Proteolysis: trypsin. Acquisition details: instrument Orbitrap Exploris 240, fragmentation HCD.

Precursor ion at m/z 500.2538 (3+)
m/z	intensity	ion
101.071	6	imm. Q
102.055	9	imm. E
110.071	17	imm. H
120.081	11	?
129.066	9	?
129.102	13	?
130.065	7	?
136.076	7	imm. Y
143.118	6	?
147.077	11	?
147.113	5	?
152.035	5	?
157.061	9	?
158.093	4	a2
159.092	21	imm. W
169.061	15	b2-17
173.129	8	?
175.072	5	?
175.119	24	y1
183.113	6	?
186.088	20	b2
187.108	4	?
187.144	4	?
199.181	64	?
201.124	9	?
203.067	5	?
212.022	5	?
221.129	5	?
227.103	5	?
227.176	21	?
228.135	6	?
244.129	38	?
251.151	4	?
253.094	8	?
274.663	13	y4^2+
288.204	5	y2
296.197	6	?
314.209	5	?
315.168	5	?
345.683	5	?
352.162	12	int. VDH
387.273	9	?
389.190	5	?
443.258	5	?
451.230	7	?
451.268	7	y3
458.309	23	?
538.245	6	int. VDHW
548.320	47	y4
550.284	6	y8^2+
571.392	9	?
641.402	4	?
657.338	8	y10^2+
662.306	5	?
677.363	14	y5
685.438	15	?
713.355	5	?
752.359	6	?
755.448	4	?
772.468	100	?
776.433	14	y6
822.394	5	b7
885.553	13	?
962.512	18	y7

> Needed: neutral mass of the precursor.
Take the m/z, subtract 1.00728, multiply what remains by 3, and you get 1497.740 Da.

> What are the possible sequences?
GQVDHWVEPYIR (confidence 0.99)

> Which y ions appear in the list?
y1, y2, y3, y4, y5, y6, y7, y8 and y10.